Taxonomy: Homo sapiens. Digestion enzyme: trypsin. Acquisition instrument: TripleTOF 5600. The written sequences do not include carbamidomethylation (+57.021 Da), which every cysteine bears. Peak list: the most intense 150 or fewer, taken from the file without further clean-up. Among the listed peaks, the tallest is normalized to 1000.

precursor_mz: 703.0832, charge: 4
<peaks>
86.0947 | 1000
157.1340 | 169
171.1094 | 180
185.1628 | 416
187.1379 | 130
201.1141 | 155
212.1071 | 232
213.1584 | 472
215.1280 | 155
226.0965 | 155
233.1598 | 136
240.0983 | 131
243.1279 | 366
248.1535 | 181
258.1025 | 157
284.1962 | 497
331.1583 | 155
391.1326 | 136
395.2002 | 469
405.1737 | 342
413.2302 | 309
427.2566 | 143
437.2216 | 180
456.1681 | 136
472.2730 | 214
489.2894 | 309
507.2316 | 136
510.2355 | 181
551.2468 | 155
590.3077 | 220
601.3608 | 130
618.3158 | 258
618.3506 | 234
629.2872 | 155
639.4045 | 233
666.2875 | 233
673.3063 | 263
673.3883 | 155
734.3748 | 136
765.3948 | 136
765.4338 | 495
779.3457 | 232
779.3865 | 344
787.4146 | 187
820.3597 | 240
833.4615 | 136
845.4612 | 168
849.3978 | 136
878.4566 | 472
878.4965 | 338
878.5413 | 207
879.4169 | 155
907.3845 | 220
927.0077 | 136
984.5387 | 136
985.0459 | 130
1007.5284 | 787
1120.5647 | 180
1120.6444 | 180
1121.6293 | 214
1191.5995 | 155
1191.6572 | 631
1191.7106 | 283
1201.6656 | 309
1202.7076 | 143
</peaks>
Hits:
* AVSTGVQAGIPMPCFTTALSFYDGYR [high]
PTMs: only the fixed ones
Theoretical neutral mass: 2808.3251 Da
Precursor error: -7.6 ppm
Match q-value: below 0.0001
Protein: 6-phosphogluconate dehydrogenase, decarboxylating (PGD, P52209)
Position in protein: 409-434
Protein's organism: Homo sapiens
Residues the ladder does not order: A1-V2, S3-M12, P13-L19, G24-R26
What each peak is:
86.09 L/I immonium
171.11 b2
395.20 y3
510.24 y4
673.31 y5
820.36 y6
849.40 y14 2+
907.38 y7
1191.60 b13-H2O